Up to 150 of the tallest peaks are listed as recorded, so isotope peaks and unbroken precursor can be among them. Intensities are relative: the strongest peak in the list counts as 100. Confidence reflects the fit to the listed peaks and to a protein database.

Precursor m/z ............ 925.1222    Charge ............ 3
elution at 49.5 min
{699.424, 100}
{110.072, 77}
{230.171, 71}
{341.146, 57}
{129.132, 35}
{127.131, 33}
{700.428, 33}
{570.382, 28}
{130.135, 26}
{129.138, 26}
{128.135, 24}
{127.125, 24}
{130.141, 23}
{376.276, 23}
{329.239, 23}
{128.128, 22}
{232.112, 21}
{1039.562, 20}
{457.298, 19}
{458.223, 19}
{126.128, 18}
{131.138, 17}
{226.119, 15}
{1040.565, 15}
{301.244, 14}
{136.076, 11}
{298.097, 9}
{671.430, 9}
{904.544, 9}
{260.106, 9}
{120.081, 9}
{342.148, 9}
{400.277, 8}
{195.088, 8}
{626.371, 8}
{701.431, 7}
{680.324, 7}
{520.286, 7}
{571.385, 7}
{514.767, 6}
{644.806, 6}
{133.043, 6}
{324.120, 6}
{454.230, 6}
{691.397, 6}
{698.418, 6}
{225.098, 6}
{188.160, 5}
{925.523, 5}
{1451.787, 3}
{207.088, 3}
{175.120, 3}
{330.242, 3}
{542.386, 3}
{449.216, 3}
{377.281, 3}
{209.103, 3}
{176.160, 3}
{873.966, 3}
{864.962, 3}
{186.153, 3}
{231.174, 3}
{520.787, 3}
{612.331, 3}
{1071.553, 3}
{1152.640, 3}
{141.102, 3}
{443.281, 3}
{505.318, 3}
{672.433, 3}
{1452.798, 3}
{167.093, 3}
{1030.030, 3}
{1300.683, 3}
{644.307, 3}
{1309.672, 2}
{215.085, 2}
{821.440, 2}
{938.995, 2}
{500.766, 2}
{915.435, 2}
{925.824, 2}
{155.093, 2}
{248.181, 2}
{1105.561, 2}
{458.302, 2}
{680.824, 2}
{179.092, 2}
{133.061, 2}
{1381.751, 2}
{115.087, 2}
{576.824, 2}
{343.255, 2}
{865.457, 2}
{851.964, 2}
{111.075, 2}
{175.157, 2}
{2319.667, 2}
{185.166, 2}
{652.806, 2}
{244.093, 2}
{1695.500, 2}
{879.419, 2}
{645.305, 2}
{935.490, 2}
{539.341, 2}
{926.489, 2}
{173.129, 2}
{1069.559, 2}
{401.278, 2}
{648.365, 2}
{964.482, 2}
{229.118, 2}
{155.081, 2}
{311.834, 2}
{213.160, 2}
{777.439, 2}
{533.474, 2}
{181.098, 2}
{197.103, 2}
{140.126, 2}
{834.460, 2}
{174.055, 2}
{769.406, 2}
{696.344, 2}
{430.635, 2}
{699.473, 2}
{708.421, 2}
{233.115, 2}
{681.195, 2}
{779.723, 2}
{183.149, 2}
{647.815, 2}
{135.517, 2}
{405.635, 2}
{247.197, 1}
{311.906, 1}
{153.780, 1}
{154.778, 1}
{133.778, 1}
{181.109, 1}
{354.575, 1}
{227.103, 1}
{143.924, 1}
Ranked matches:
1. (tmt)-VAGLEPQDLVEAHGTFYTSHC(cam)VN	0.90
PTMs: a TMT 6/10/11-plex tag on the N-terminus and carbamidomethylation on C21
Calculated monoisotopic mass: 2772.3380 Da
Explained intensity: 78%
Bond coverage: 10 of 22
Protein's organism: Mus musculus
Neutral mass: 2772.345 Da
Peptide ends: one end was not made by the enzyme
Order not fixed by the main ion series: P6-D8, V10-A12, H13-T15, F16-V22
Annotation:
* 110.072 = imm. H
* 111.075 = imm. H 13C
* 120.081 = imm. F
* 126.128 = tag reporter
* 127.125 = tag reporter
* 127.131 = tag reporter
* 128.128 = tag reporter
* 128.135 = tag reporter
* 129.132 = tag reporter
* 129.138 = tag reporter
* 130.135 = tag reporter
* 130.141 = tag reporter
* 131.138 = tag reporter
* 133.043 = imm. C(cam)
* 133.061 = y1+
* 136.076 = imm. Y
* 167.093 = internal-HG-CO
* 181.109 = internal-AH-CO
* 185.166 = internal-LV-CO
* 195.088 = internal-HG
* 197.103 = internal-SH-CO
* 207.088 = internal-SH-H2O
* 209.103 = internal-AH
* 213.160 = internal-LV
* 225.098 = internal-SH
* 226.119 = internal-PQ
* 227.103 = internal-EP
* 229.118 = internal-DL
* 230.171 = cleaved tag
* 231.174 = cleaved tag 13C
* 232.112 = internal-C(cam)V-CO
* 233.115 = internal-C(cam)V-CO 13C
* 244.093 = internal-QD
* 260.106 = internal-C(cam)V
* 298.097 = internal-HC(cam)
* 301.244 = a1+
* 329.239 = b1+
* 330.242 = b1+ 13C
* 341.146 = internal-PQD
* 342.148 = internal-PQD 13C
* 400.277 = b2+
* 401.278 = b2+ 13C
* 454.230 = internal-PQDL
* 457.298 = b3+
* 458.302 = b3+ 13C
* 542.386 = a4+
* 570.382 = b4+
* 571.385 = b4+ 13C
* 671.430 = a5+
* 672.433 = a5+ 13C
* 699.424 = b5+
* 700.428 = b5+ 13C
* 701.431 = b5+ 13C2
* 864.962 = b15-H2O++
* 865.457 = b15-H2O++ 13C
* 873.966 = b15++
* 938.995 = b16-NH3++
* 1039.562 = b8+
* 1040.565 = b8+ 13C
* 1152.640 = b9+
* 1451.787 = b12+
* 1452.798 = b12+ 13C

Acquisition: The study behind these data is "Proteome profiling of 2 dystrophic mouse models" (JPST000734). Organism of origin: Mus musculus. Conditions of this sample: strain: C57BL/6 background; material: tibialis anterior muscle; health: mixed: healthy and Duchenne muscular dystrophy models; time: 16 weeks of age; multiplexed genotypes: wild type, mdx, mdx52 (3 mice each); fraction: IEF fraction 60. Enzyme used for proteolysis: trypsin. Fragment spectra were generated by HCD and measured on Q Exactive.